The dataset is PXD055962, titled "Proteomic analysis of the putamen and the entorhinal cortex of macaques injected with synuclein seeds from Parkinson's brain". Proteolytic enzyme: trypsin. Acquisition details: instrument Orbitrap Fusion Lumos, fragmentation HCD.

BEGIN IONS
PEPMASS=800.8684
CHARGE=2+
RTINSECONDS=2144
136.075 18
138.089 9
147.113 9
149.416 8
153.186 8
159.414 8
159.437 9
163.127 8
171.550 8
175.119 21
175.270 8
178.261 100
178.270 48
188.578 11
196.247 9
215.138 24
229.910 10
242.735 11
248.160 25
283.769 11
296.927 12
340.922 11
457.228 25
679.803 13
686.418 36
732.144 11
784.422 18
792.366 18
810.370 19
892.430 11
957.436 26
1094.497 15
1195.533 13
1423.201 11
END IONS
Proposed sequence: no confident match
Observed mass: 1599.722 Da